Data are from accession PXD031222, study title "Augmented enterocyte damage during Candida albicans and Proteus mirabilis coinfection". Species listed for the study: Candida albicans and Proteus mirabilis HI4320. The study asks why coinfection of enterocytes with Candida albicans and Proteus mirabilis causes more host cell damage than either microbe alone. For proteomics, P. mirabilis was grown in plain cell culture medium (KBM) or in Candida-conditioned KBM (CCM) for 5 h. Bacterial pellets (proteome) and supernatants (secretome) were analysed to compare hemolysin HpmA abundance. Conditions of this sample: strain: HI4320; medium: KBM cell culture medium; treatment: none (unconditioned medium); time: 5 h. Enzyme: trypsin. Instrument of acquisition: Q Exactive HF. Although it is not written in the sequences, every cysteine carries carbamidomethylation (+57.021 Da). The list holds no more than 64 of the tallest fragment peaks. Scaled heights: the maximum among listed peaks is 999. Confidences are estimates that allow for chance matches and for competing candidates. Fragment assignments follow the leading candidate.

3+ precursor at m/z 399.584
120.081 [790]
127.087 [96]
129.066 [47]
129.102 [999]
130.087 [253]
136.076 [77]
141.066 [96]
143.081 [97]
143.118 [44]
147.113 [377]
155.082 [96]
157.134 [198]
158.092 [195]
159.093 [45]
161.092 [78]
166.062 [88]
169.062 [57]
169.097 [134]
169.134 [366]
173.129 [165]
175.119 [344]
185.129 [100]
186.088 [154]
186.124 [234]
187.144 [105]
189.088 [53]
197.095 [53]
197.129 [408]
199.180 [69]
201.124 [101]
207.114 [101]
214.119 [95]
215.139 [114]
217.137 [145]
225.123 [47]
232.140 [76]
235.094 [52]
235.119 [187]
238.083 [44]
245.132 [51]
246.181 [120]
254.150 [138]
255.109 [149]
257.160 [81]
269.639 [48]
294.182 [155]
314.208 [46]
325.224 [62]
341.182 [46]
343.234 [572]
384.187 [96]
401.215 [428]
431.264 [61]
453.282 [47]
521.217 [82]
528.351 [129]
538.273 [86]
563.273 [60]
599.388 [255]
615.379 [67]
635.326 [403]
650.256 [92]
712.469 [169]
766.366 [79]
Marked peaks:
  147.113 y1 +K
  246.181 y2 +V
  343.234 y3 +P
  528.351 y5 +GK
  599.388 y6 +A
  712.469 y7 +L
  214.119 b2 +VN
  129.102 y1-H2O
  130.087 y1-NH3
  325.224 y3-H2O
  186.124 a2
  257.160 a3
  314.208 int(SLL)
Potential peptides: {"VNASLLAGKPVK": "high"}
Modifications: none
Chemical formula: C54H97N15O15
Source protein: Erythronate-4-phosphate dehydrogenase (pdxB, B4EZF9)
Position in protein: 49-60
Organism: Proteus mirabilis
Likely co-fragmented peptide: STIMMPHPER/3 at m/z 400.19, with y1 175.119, b2 189.088, y3 401.215, y4 538.273, y5 635.326, y6 766.366